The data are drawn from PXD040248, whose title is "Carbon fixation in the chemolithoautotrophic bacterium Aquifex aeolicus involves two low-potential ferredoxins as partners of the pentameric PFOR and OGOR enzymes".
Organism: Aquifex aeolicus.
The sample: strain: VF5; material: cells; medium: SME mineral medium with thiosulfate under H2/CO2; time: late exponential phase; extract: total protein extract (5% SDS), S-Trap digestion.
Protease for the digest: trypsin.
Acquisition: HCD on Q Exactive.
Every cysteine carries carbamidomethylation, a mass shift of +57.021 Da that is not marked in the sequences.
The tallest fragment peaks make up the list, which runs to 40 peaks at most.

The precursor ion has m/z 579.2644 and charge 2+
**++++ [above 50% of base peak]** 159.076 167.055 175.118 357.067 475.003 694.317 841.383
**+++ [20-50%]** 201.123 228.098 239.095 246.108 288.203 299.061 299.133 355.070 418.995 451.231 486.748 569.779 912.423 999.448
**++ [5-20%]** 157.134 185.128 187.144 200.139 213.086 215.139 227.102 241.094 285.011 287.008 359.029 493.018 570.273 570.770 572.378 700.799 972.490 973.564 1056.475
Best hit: TGSAFNEFER (very high, 99%)
Formula: C50H72N14O18; Precursor mass error: -0.6 ppm; Share of listed intensity explained: 40%; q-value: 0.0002; Protein match: Ferrochelatase (hemH, O67083); Protein positions: 127-136; Observed mass: 1156.514 Da
Fragment annotation: y(6) (841.383) | y(5) (694.317) | y(1) (175.118) | b(2) (159.076) | y(8) (999.448) | y(7) (912.423) | y(3) (451.231) | b(3)-H2O (228.098) | b(3) (246.108) | b(4)-H2O (299.133) | y(9) (1056.475)